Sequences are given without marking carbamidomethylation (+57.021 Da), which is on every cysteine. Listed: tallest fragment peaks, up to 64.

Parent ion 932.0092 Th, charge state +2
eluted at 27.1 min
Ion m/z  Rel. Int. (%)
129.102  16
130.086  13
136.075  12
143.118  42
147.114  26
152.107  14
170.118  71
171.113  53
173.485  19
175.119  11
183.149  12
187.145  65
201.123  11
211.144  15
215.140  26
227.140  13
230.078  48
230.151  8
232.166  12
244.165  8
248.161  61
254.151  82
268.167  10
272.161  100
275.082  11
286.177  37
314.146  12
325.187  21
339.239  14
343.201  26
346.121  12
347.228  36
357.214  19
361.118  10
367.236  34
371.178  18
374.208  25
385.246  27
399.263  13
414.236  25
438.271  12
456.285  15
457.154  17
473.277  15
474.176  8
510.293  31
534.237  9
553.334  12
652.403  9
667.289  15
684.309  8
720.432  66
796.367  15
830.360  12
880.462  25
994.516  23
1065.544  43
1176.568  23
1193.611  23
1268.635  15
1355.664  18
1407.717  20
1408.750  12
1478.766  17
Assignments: y1 (147.11), y2 (248.16), y3 (347.23), y4 (510.29), y6 (720.43), y7 (880.46), y8 (994.52), y9 (1065.54), y10 (1193.61), y11 (1407.72), y12 (1478.77), b2 (171.11), b3 (272.16), b4 (385.25), b5 (456.29), y1-H2O (129.10), y1-NH3 (130.09), y2-H2O (230.15), y10-NH3 (1176.57), b3-H2O (254.15), b4-H2O (367.24), b5-H2O (438.27), b6-H2O (652.40), a2 (143.12), a3 (244.17), internal PL-CO (183.15), internal TI-CO (187.15), internal VT (201.12), internal PL (211.14), internal TI (215.14), internal NC (275.08), internal AK(+86.04) (286.18), internal QAN (314.15), internal K(+86.04)Q (343.20), internal ANC (346.12), internal CPL (371.18), internal PLY (374.21), internal IAK(+86.04) (399.26), internal AK(+86.04)Q (414.24), internal PLYV (473.28), internal QANC (474.18), internal CPLY (534.24), Imm-Y (136.08)
Call: AVTIAK(+86.04)QANCPLYVTK 90%
Modified residues: hydroxyisobutyrylation on K6
Chemical formula: C83H139N21O25S
Monoisotopic mass: 1861.9972 Da
Precursor error: +3.6 ppm
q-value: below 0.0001
Protein: Dihydropyrimidinase-related protein 4 (Dpysl4, O35098)
Order not shown by the fragments: A1-V2, P11-L12

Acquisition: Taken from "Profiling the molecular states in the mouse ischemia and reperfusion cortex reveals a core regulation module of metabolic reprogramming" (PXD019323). Sample source (organism): Mus musculus. For digestion, trypsin was used. MS instrument: Q Exactive Plus | fragmentation: HCD.